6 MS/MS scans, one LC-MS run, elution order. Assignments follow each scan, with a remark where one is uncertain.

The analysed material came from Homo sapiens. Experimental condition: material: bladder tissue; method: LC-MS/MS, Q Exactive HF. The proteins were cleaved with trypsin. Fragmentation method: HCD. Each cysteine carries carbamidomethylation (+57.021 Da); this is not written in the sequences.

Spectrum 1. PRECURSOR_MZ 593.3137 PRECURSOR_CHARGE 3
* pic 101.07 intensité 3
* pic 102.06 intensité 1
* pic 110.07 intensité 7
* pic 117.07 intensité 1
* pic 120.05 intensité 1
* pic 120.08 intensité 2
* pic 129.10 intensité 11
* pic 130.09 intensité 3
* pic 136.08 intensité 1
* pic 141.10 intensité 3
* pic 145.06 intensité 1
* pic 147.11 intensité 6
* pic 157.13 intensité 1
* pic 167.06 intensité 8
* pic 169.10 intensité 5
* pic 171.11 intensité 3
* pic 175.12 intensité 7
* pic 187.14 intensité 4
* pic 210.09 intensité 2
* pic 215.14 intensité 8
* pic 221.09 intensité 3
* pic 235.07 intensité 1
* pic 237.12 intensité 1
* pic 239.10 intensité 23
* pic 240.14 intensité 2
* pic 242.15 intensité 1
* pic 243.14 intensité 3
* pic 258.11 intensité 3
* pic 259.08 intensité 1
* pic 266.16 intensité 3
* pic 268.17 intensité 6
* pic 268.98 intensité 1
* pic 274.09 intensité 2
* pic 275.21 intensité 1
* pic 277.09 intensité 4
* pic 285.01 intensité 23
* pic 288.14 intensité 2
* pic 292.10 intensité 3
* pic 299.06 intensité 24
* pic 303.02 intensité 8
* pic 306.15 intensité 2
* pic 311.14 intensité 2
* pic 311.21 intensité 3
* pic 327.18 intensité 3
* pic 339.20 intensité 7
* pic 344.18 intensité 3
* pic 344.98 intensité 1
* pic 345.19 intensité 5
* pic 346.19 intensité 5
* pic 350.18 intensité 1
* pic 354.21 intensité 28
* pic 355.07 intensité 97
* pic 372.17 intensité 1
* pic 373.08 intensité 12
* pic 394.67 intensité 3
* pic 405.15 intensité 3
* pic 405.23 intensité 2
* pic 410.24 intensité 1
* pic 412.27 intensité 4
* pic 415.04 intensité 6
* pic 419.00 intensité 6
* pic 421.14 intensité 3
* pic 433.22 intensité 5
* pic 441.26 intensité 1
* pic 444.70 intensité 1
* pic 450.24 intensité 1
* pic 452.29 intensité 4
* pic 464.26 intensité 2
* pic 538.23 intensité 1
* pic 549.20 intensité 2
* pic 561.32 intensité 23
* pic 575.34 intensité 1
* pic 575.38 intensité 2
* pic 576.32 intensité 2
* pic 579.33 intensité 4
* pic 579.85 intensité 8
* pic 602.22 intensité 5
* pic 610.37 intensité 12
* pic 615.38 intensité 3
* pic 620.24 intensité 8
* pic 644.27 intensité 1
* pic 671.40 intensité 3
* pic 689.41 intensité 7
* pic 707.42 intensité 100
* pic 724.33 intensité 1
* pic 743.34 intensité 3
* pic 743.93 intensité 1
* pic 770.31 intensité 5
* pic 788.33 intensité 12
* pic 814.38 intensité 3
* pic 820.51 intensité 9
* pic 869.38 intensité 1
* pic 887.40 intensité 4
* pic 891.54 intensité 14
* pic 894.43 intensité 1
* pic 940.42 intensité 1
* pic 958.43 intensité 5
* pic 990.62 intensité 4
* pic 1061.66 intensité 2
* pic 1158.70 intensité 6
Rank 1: GSM[+15.9949]EQAPAVALPPTHKK
Confidence: 0.99
Precursor mass error: +0.0 ppm
Fragment matches:
ion	m/z
y6	707.42
y6^2	354.21
int. PPTHK	561.32
y8	891.54
b8	788.33
y5	610.37
y1-H2O	129.10
y7	820.51
b6	620.24
y11^2	579.85
int. APAV	339.20
y6-H2O	689.41
imm H	110.07
y1	147.11
y11	1158.70
int. PAV	268.17
b6-H2O	602.22
int. AP	169.10
b10	958.43
int. PPTH	433.22
b8-H2O	770.31
b9	887.40
y3	412.27
int. M[+15.9949]E	277.09
y9	990.62
int. PAVAL	452.29
int. HK	266.16
b3	292.10
int. AP-CO	141.10
int. EQ	258.11
y1-NH3	130.09
int. M[+15.9949]EQ	405.15
y12^2	615.38
b4	421.14
int. AV	171.11
imm Q	101.07
b5	549.20
y10	1061.66
int. APA	240.14
b3-H2O	274.09
int. PTHK	464.26
b8-CH4SO	724.33
a2	117.07
int. AVA	242.15
int. M[+15.9949]E-H2O	259.08
y2	275.21
b2	145.06
b9-H2O	869.38
y14^2	743.93
b10-H2O	940.42
b10-CH4SO	894.43
imm E	102.06
int. SM[+15.9949]	235.07

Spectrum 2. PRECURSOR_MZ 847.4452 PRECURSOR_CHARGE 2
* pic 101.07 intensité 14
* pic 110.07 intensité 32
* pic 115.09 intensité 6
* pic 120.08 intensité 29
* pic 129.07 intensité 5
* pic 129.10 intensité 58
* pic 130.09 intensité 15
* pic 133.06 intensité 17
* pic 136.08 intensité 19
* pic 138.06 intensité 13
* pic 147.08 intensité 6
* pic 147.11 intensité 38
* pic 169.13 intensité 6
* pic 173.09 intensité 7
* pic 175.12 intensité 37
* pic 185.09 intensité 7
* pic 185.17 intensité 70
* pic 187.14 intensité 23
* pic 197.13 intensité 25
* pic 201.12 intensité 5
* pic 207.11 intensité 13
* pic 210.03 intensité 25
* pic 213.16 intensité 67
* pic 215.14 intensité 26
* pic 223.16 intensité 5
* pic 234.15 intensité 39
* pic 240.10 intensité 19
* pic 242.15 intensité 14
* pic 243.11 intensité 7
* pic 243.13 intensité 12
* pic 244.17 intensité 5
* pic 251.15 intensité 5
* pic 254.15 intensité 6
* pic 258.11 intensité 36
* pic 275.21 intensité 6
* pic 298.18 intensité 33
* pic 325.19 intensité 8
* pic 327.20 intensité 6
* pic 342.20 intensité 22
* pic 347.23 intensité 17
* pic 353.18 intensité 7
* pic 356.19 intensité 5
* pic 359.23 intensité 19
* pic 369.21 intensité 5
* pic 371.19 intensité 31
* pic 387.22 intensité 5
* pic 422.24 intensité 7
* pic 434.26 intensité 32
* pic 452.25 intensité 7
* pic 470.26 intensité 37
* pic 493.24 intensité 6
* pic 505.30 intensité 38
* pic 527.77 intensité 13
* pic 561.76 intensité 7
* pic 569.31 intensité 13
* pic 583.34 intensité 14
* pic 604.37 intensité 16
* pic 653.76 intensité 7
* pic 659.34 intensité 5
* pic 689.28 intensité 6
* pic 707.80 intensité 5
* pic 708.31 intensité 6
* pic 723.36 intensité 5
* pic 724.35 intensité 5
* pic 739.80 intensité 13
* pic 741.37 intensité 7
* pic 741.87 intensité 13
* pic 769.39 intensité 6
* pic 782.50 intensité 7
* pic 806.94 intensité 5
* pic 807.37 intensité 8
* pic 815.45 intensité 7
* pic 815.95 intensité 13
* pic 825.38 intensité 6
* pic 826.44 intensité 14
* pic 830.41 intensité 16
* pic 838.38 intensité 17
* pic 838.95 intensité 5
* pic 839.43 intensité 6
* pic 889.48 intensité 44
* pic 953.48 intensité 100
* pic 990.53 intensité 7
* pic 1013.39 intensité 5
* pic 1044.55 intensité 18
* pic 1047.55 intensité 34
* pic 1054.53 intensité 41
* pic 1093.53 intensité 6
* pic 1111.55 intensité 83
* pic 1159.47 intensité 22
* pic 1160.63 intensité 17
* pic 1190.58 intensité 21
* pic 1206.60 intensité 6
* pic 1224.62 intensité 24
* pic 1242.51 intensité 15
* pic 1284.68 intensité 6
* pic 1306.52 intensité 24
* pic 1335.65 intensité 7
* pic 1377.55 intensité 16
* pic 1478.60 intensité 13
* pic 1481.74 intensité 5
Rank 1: VIEQLGTPSAEFM[+15.9949]KK
Confidence: 0.99
Precursor mass error: +0.1 ppm
Fragment matches:
ion	m/z
y8	953.48
y10	1111.55
a2	185.17
b2	213.16
y1-H2O	129.10
y8-CH4SO	889.48
y9	1054.53
y1	147.11
b4	470.26
y10-CH4SO	1047.55
int. IEQ	371.19
imm F	120.08
y11	1224.62
b3	342.20
y11-CH4SO	1160.63
y1-NH3	130.09
imm Q	101.07
b5	583.34
y9^2	527.77
precursor-CH4SO^2 13C	815.95
y4	569.31
y13^2 13C	741.87
y13^2	741.37
y12-NH3	1335.65
int. IEQ-H2O	353.18
y3	422.24
b4-H2O	452.25
y9-CH4SO	990.53
precursor-CH4SO^2	815.45
y6	769.39
y10-H2O	1093.53
y2	275.21
int. LGTP	369.21
y13	1481.74

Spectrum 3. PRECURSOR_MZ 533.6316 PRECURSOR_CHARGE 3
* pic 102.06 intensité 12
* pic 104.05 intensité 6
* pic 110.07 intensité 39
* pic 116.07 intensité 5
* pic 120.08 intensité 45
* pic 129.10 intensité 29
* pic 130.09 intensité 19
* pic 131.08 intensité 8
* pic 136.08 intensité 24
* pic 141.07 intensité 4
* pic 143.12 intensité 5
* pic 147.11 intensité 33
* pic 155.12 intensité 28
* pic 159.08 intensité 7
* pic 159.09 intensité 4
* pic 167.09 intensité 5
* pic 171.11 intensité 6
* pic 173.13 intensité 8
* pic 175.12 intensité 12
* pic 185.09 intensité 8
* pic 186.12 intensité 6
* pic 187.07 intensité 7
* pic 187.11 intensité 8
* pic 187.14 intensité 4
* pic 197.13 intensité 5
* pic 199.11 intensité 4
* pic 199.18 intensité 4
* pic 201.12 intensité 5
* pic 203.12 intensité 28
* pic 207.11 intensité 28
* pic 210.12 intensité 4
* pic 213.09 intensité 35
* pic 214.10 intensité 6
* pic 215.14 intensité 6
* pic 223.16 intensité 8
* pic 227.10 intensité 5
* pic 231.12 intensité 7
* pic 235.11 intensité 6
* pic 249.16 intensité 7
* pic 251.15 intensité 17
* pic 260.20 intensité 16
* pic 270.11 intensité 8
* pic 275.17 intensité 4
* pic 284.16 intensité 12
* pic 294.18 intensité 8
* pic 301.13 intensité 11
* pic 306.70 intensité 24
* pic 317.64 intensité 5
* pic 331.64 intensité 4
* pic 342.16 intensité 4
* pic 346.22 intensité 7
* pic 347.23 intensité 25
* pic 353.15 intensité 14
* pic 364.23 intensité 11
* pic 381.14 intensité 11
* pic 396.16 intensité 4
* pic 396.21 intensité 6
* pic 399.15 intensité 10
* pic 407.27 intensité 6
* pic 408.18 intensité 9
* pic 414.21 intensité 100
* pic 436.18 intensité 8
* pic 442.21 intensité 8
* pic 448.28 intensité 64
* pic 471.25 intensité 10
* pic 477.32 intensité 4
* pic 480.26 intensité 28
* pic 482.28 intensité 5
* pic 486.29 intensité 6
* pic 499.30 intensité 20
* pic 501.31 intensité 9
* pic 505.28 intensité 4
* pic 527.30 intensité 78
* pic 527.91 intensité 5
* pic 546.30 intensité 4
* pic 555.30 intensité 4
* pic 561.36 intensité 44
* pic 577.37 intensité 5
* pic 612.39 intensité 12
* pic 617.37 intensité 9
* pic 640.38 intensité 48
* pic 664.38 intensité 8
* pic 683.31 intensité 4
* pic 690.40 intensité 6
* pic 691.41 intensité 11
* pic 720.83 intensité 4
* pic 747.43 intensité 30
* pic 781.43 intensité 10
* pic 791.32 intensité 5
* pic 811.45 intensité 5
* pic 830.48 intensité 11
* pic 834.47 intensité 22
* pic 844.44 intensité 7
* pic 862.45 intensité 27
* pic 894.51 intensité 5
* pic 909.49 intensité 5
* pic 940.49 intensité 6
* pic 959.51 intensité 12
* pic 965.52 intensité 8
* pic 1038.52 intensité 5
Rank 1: LYHLIPDGEITSIK
Confidence: 0.99
Precursor mass error: +0.9 ppm
Fragment matches:
ion	m/z
b3	414.21
b4	527.30
y4	448.28
b5	640.38
y5	561.36
imm H	110.07
int. PD	213.09
y1	147.11
y7	747.43
y1-H2O	129.10
y9^2	480.26
y8	862.45
y3	347.23
imm Y	136.08
a4	499.30
y1-NH3	130.09
int. HL	251.15
y2	260.20
imm E	102.06
y9	959.51
a5	612.39
int. YH	301.13
int. HLI	364.23
int. PDGE	399.15
y9-H2O^2	471.25
int. PD-CO	185.09
int. SI-CO	173.13
int. PDG	270.11
int. HL-CO	223.16
int. GE-CO	159.08
int. GE	187.07
a2	249.16
y8-H2O	844.44
int. IT	215.14
b3-H2O	396.21
y6	690.40
b9	1038.52
int. IT-H2O	197.13
b8	909.49
int. SI	201.12
int. IT-CO	187.14

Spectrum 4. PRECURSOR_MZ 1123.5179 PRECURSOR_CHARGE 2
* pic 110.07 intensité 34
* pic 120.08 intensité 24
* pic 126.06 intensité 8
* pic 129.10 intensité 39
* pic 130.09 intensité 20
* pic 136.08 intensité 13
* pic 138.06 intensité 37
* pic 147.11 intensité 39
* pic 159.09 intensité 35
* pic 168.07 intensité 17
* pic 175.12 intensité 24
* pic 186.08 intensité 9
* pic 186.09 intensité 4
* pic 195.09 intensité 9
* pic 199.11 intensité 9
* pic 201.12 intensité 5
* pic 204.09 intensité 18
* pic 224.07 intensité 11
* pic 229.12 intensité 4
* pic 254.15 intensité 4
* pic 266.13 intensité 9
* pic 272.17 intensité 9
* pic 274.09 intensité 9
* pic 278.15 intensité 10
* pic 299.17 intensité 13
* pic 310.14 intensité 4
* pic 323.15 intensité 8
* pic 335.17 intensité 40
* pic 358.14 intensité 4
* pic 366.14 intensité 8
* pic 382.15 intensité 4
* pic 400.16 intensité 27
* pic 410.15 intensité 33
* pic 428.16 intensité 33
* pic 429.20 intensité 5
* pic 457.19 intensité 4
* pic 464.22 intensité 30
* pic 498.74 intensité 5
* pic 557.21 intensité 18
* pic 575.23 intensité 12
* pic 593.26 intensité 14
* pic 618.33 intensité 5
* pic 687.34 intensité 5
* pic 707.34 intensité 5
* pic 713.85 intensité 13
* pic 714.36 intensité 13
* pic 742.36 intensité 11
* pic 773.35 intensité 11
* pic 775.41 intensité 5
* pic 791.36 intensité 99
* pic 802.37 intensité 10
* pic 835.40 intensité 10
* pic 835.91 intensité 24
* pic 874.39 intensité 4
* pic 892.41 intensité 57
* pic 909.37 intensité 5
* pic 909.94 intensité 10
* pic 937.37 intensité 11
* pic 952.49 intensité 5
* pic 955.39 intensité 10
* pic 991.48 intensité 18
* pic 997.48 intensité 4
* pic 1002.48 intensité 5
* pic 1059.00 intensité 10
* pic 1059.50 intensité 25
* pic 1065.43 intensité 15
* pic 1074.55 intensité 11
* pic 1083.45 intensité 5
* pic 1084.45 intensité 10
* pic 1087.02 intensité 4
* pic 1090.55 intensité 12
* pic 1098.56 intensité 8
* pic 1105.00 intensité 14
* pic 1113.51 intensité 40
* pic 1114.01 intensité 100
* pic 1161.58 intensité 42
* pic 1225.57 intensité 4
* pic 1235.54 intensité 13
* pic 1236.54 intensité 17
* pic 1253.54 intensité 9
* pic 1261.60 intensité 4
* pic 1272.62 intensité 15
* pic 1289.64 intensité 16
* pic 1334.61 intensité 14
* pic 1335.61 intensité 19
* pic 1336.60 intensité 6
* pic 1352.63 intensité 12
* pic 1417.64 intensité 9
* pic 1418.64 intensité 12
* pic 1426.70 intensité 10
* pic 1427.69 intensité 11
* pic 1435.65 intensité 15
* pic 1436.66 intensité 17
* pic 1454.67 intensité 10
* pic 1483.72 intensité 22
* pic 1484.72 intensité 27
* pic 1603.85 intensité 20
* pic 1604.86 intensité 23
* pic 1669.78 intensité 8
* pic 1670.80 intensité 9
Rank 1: QN[+0.9840]WFWGHQGLVTPTEEGMK
Confidence: 0.65
Alternative assignments: Q[+0.9840]NWFWGHQGLVTPTEEGMK (0.30)
Fragment matches (top candidate):
ion	m/z
y7	791.36
y8	892.41
y11	1161.58
y3	335.17
y1	147.11
y1-H2O	129.10
imm W	159.09
imm H	110.07
y4	464.22
y14 13C	1484.72
y18^2	1059.50
imm F	120.08
y14	1483.72
y1-NH3	130.09
y9	991.48
y12	1289.64
y12-NH3	1272.62
y5	593.26
y13^2 13C	714.36
int. QGL	299.17
y13^2	713.85
y14^2	742.36
y7-H2O	773.35
y13 13C	1427.69
y15^2	835.40
y2	278.15
y13	1426.70
int. GHQ	323.15
int. TPTE	429.20
y8-H2O	874.39
int. PTEE	457.19

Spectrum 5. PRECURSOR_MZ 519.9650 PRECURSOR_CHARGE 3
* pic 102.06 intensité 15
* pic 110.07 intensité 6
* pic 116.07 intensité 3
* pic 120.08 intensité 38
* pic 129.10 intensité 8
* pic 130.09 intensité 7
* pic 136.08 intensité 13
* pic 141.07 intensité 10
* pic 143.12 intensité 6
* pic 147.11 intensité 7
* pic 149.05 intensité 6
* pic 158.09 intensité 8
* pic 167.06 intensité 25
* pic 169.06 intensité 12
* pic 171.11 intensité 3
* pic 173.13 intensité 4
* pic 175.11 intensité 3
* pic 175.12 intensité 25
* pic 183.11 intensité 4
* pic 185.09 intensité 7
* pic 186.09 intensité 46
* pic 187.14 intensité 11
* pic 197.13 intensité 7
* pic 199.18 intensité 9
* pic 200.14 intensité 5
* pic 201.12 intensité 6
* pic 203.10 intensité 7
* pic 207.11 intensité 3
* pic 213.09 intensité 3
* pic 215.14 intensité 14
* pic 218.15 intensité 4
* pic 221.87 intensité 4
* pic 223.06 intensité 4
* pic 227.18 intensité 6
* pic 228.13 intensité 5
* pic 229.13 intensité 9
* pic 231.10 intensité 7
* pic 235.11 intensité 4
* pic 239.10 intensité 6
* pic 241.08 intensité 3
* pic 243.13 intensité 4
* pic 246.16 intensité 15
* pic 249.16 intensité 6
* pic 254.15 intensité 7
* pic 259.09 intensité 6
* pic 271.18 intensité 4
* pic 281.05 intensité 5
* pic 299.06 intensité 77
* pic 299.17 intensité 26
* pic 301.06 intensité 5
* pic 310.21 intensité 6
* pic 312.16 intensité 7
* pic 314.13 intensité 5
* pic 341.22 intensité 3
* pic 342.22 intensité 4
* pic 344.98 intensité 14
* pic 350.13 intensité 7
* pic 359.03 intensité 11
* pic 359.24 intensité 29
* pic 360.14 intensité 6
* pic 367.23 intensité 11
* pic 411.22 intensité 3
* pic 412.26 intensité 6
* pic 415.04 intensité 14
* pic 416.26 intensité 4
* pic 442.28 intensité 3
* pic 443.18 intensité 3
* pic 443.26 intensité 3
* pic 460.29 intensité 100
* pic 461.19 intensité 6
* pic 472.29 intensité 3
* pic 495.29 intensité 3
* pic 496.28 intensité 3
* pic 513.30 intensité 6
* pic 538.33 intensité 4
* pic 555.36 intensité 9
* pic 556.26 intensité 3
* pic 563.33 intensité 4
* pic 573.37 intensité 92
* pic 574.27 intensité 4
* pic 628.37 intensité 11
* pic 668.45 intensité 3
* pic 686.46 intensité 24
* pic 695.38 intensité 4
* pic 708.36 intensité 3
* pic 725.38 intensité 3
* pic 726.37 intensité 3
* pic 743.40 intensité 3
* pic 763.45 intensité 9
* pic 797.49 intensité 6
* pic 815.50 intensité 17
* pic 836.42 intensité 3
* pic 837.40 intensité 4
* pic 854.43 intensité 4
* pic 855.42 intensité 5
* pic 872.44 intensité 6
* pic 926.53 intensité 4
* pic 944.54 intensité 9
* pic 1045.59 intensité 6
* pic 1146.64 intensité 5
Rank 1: ANLLTTEEILTLAR
Confidence: 0.99
Precursor mass error: -2.7 ppm
Fragment matches:
ion	m/z
y4	460.29
y5	573.37
b2	186.09
y3	359.24
b3	299.17
y1	175.12
y6	686.46
y7	815.50
y2	246.16
imm E	102.06
int. LT	215.14
b2-NH3	169.06
int. LT-CO	187.14
int. LL-CO	199.18
y5-H2O	555.36
y2-NH3	229.13
y8	944.54
a2	158.09
int. TE	231.10
int. LT-H2O	197.13
int. TT-H2O	185.09
int. TT	203.10
y9	1045.59
int. EE	259.09
int. TEE	360.14
int. LL	227.18
b4	412.26
y7-H2O	797.49
b8	872.44
int. TTEE	461.19
b5	513.30
y10	1146.64
b8-NH3	855.42
int. NL	228.13
int. NL-CO	200.14
y3-NH3	342.22
b8-H2O	854.43
y8-H2O	926.53
a3	271.18
int. EI	243.13
int. TT-CO	175.11
b7	743.40
b5-NH3	496.28
y4-H2O	442.28
y6-H2O	668.45
b7-H2O	725.38
int. EE-H2O	241.08
b5-H2O	495.29
int. TE-H2O	213.09
int. NLL	341.22
b7-NH3	726.37
y4-NH3	443.26

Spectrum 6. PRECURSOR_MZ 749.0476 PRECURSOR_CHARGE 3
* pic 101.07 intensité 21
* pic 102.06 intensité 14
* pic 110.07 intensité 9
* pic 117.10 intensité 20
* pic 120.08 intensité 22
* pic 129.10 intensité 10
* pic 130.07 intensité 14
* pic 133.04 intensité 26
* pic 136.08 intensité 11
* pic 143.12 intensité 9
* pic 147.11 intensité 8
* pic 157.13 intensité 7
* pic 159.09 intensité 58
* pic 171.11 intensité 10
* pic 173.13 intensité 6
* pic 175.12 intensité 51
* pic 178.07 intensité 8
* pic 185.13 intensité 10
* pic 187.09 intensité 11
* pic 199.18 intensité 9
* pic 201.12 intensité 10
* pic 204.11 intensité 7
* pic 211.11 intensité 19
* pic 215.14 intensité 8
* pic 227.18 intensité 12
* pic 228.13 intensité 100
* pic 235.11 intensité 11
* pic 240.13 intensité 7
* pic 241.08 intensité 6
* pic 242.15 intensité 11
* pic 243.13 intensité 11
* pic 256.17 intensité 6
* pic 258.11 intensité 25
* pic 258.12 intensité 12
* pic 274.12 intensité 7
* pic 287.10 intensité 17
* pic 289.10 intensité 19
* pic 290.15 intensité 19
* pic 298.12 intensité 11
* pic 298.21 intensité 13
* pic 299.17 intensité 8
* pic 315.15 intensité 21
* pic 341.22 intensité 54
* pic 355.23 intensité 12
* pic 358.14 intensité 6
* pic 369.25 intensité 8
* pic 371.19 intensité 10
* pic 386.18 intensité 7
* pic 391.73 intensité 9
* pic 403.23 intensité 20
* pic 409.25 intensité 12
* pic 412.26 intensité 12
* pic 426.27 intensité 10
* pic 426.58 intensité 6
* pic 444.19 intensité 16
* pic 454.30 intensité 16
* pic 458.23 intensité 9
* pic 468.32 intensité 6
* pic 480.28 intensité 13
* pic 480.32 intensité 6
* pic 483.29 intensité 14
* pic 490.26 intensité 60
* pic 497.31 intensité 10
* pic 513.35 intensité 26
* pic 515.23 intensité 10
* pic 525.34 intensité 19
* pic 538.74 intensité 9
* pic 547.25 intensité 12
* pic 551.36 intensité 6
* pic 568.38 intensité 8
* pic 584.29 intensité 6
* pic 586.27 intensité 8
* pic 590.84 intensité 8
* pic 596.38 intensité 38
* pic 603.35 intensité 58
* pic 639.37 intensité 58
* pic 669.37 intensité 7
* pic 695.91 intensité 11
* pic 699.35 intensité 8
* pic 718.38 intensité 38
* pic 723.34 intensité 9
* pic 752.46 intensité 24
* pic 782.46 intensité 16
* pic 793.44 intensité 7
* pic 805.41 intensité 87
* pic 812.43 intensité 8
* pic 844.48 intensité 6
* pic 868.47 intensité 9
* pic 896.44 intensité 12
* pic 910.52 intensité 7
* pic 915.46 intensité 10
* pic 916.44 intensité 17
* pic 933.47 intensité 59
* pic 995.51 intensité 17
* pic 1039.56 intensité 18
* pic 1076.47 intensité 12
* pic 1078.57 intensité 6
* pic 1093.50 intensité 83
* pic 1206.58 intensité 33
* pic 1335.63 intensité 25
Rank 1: VQLLAAWQELCQSDLSLDR
Confidence: 0.99
Precursor mass error: +0.0 ppm
Fragment matches:
ion	m/z
b2	228.13
y7	805.41
y9	1093.50
y4	490.26
y8	933.47
imm W	159.09
y5	603.35
b3	341.22
y1	175.12
y6	718.38
b6	596.38
y10	1206.58
imm C(cam)	133.04
int. QE	258.11
y11	1335.63
int. WQ	315.15
imm Q	101.07
y3	403.23
b2-NH3	211.11
b5	525.34
y2	290.15
int. CQ	289.10
b9	1039.56
y8-NH3	916.44
int. WQE	444.19
b7	782.46
b4	454.30
imm E	102.06
int. LLA	298.21
int. LL	227.18
y9-NH3	1076.47
y9^2	547.25
int. AW	258.12
int. QLL	355.23
int. EL	243.13
int. QL	242.15
int. QLLA	426.27
int. AWQE	515.23
int. LS	201.12
y8-H2O	915.46
int. LA	185.13
int. QEL	371.19
y9-NH3^2	538.74
y12-H2O^2	723.34
y8-H2O^2	458.23
int. LL-CO	199.18
int. EL-CO	215.14
int. LLAA	369.25
a6	568.38
int. LC	274.12
b8	910.52
int. LA-CO	157.13
int. AWQ	386.18
int. LAA	256.17
int. LS-CO	173.13